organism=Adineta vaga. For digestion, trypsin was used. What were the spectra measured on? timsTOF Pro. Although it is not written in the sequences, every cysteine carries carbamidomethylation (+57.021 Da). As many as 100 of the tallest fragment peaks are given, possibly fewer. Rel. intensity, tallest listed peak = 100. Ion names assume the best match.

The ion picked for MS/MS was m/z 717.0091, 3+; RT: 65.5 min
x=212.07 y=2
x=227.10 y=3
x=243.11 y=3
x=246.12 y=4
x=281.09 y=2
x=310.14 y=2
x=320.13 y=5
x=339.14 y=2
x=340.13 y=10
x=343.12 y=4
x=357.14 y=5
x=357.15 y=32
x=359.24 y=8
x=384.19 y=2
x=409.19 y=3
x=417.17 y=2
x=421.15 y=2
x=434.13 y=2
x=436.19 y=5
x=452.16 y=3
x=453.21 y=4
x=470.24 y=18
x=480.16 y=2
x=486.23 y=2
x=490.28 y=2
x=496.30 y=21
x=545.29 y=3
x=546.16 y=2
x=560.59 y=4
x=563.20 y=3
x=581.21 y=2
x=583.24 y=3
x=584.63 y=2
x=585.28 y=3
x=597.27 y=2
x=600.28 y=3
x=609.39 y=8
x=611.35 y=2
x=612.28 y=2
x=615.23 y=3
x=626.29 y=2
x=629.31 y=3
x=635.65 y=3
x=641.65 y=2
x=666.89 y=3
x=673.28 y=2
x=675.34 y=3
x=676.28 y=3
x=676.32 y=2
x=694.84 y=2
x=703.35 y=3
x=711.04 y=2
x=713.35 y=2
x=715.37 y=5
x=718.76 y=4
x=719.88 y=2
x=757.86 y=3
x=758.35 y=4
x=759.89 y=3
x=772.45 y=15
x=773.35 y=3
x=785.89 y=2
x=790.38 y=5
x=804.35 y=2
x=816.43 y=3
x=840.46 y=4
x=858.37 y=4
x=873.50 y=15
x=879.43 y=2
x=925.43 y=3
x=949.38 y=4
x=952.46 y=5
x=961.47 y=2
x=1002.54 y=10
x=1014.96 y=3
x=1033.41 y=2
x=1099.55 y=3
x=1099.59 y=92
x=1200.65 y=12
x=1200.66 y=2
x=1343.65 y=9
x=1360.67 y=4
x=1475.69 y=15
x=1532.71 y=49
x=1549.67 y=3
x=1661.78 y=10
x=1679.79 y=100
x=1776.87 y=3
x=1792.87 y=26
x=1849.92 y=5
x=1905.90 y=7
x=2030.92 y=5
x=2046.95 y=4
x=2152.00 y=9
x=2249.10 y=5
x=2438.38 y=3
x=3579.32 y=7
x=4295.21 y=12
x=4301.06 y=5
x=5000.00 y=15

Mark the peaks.
359.24 = y3 +ALR; 496.30 = y4 +H; 609.39 = y5 +I; 772.45 = y6 +Y; 873.50 = y7 +T; 1002.54 = y8 +E; 1099.59 = y9 +P; 1200.65 = y10 +T; 1360.67 = y11 +C; 949.38 = b8; 1343.65 = y11-NH3; 757.86 = y13-NH3 2+; 1661.78 = y14-NH3; 212.07 = b2-H2O; 340.13 = b3-H2O; 453.21 = b4-H2O; 600.28 = b5-H2O; 1033.41 = b9-NH3; 758.35 = y13-NH3 2+ iso1

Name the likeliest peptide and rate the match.
DNQIFGNCTPETYIHALR
Probability: 0.99
Also possible: none found